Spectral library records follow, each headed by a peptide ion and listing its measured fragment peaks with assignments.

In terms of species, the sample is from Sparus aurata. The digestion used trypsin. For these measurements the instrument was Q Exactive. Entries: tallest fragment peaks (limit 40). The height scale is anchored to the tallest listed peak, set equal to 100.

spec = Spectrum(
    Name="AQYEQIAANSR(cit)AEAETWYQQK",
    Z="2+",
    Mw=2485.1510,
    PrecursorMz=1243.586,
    ions=[(200.10, 91.2, "b2+"), (242.15, 25.4, "QI internal"), (292.13, 32.8, "QY internal"), (293.11, 40.7, "YE internal"), (363.17, 44.1, "b3+"), (380.14, 36.6), (385.22, 43.4, "y3-H2O+"), (386.20, 32.9, "y3-NH3+"), (403.23, 25.8, "y3+"), (421.17, 100.0, "QYE internal"), (475.18, 24.2, "b4-NH3+"), (492.21, 44.2, "b4+"), (509.24, 27.0), (566.29, 97.6, "y4+"), (603.23, 23.8), (605.29, 30.4), (620.27, 32.6, "b5+"), (733.35, 26.7, "b6+"), (752.37, 49.9, "y5+"), (804.39, 41.6, "b7+"), (853.42, 65.7, "y6+"), (906.94, 30.6), (982.47, 22.0, "y7+"), (1053.50, 39.4, "y8+"), (1182.54, 45.7, "y9+"), (1222.08, 42.3), (1253.58, 83.3, "y10+"), (1298.67, 35.1), (1454.69, 23.8), (1497.71, 24.6, "y12+"), (1568.74, 37.1), (1639.77, 38.9), (1666.75, 24.2), (1682.77, 31.6, "y14+"), (1710.81, 61.3), (1736.80, 51.2, "y15-NH3+"), (1738.80, 34.4), (1753.80, 20.3, "y15+"), (1790.89, 27.7), (1792.88, 33.5)]
)
ID confidence: 90%